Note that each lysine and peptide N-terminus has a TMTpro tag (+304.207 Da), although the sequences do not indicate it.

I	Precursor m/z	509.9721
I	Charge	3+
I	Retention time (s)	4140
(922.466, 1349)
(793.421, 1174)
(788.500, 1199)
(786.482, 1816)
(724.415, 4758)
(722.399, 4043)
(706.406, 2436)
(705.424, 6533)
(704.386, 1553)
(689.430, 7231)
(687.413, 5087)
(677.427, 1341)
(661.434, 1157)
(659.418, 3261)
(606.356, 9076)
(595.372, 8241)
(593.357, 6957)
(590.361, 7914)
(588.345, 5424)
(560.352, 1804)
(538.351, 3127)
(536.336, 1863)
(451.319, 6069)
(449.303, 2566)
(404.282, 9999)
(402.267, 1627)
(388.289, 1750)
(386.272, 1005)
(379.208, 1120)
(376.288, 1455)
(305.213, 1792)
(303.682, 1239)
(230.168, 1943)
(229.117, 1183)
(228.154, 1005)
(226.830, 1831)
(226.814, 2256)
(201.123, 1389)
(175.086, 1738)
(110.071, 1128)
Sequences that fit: {"VW[Oxidation]VVEGSK": "75%", "anything else": "25%"}
Neutral mass: 1526.894 Da
Identified fragments: internal VE-CO (201.123), internal VE (229.117), intact tag (305.213), a1+ (376.288), b1+ (404.282), y1+ (451.319), y2+ (538.351), b2-H2O+ (588.345), y3+ (595.372), b2+ (606.356), a3+ (677.427), b3-H2O+ (687.413), b3+ (705.424), y4-H2O+ (706.406), y4+ (724.415), b4-H2O+ (786.482)

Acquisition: Protein digestion was performed with trypsin. The experiment used Orbitrap Fusion Lumos as its mass spectrometer.